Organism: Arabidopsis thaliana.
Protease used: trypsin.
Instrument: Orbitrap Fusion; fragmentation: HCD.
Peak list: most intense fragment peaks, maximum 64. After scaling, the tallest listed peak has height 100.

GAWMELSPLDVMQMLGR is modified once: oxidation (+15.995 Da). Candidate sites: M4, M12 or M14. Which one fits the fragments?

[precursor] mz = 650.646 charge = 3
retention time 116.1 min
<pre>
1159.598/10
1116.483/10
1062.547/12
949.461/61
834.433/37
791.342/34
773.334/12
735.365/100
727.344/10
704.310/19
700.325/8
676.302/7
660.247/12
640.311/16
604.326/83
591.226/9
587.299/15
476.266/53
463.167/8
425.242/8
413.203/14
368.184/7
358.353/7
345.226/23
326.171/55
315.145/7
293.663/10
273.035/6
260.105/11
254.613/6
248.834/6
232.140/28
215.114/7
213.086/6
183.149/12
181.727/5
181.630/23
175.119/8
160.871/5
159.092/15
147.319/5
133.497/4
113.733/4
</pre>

Localization to M4 is in line with y6 at 735.365, y7 at 834.433 and y8 at 949.461; localization to M12 is not. Agreement with y5 at 604.326, y6 at 735.365 and y8 at 949.461 is found for M4 but not for M14. The answer is M4, corresponding to GAWM[Oxidation]ELSPLDVMQMLGR.

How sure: high
Assigned peaks:
y6	735.365
y5	604.326
y8	949.461
int. PLD	326.171
y4	476.266
y7	834.433
b7	791.342
y2	232.140
y3	345.226
b6	704.310
b6-CH4SO	640.311
imm(W)	159.092
y5-NH3	587.299
int. SPLD	413.203
b7-H2O	773.334
y9	1062.547
int. MQ	260.105
b7-CH4SO	727.344
y10	1159.598
b5	591.226
int. PLDV	425.242
int. WM[Oxidation]E	463.167
y1	175.119
y2-NH3	215.114
y6^2+	368.184
b3	315.145